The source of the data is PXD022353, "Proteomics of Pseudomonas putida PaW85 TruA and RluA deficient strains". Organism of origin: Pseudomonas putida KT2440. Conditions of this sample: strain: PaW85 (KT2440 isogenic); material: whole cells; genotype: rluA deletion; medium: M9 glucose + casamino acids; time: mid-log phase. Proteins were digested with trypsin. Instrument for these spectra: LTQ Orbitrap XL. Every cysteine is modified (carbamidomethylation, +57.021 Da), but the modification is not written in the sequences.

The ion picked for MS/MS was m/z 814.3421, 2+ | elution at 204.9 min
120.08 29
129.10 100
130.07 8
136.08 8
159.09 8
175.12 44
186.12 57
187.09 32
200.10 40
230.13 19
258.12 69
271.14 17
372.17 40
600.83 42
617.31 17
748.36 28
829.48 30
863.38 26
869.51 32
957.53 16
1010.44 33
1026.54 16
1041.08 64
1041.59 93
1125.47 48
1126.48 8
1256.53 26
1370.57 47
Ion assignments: {"175.12": "y1", "617.31": "y5", "748.36": "y6", "863.38": "y7", "1010.44": "y8", "1125.47": "y9", "1256.53": "y10", "1370.57": "y11", "258.12": "b2", "372.17": "b3", "230.13": "a2", "200.10": "internal QA", "120.08": "Imm-F", "159.09": "Imm-W"}
Candidate sequences:
1. AWNMDFDMGQAWR (99%)
Modifications: none
Elemental formula: C72H98N20O20S2
Precursor mass error: -0.7 ppm
Species: Pseudomonas putida
Neutral mass: 1626.670 Da
Residues the ladder does not order: A1-W2, G9-W12